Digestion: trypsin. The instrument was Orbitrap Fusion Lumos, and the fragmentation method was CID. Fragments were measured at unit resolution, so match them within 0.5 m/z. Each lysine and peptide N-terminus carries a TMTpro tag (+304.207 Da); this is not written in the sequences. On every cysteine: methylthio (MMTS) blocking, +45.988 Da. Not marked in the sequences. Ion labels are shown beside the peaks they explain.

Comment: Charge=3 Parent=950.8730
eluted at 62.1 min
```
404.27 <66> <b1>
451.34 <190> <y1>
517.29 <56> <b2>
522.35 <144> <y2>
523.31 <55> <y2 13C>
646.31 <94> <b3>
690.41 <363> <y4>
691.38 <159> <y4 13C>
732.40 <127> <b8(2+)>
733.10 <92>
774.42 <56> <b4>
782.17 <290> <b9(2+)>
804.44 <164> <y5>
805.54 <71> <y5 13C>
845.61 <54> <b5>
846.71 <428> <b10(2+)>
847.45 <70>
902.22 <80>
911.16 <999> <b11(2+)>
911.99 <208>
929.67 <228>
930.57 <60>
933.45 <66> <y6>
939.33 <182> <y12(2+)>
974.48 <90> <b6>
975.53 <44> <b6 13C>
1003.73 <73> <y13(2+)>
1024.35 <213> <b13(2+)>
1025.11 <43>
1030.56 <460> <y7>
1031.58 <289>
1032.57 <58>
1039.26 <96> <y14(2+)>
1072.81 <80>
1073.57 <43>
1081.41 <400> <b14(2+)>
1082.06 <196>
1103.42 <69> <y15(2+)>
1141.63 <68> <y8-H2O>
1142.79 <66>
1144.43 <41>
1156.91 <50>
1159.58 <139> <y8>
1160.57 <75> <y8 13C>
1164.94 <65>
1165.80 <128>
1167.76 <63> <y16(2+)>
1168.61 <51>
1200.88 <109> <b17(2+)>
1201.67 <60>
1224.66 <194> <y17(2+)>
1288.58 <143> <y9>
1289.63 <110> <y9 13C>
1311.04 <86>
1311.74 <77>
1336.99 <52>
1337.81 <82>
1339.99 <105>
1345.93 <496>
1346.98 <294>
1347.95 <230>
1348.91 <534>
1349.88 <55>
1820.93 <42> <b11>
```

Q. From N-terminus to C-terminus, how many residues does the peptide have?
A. A total of 18 residues.

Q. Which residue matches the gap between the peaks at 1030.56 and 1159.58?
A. They sit 129.02 apart, and that matches glutamate (E) (residue mass 129.04).

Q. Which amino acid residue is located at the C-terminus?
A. Lysine (K).

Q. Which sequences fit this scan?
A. VLEQAEGKVEEPENPAAK - high

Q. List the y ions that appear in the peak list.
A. y1, y2, y4, y5, y6, y7, y8, y9, y12, y13, y14, y15, y16 and y17.

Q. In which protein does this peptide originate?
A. Chromodomain-helicase-DNA-binding protein 7 (CHD7, Q9P2D1), residues 2167 to 2184.